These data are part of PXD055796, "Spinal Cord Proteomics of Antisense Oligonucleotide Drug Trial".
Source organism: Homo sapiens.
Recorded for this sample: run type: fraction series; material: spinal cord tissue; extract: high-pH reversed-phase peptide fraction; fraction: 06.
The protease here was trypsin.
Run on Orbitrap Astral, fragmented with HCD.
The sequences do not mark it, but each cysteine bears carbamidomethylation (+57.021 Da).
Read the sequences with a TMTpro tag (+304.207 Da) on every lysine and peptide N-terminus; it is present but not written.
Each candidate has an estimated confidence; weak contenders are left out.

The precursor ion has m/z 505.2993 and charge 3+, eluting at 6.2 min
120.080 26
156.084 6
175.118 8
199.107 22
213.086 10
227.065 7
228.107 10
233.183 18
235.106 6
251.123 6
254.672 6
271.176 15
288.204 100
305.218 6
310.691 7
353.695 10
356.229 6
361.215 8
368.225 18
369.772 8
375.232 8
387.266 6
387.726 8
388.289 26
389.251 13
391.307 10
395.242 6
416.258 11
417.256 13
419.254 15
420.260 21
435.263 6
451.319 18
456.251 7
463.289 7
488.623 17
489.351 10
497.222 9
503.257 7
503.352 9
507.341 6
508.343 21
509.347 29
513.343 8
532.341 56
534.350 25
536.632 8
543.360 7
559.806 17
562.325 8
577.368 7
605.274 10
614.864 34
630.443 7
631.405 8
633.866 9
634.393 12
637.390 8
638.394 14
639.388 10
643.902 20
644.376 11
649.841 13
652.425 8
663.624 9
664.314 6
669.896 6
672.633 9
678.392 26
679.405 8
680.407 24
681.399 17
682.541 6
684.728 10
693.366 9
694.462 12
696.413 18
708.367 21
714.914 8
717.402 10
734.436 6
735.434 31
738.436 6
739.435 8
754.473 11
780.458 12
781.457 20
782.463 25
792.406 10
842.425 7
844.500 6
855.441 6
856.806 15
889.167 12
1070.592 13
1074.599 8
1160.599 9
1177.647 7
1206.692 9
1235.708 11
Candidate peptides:
#1 NIFTPEGK | good, 90%
Calculated monoisotopic mass: 1512.8797 Da; Precursor error: -2.4 ppm; Share of listed intensity explained: 14%; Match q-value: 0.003; Protein's organism: Homo sapiens; Precursor neutral mass: 1512.876 Da; Order not fixed by the main ion series: none
Peak labels:
- b2, 532.341
- immonium F, 120.080
- y2, 508.343
- y1, 451.319
- b1, 419.254
- b4, 780.458
- y4-NH3, 717.402
- y3, 637.390
- b3, 679.405
- y4, 734.436
- y2 2+, 254.672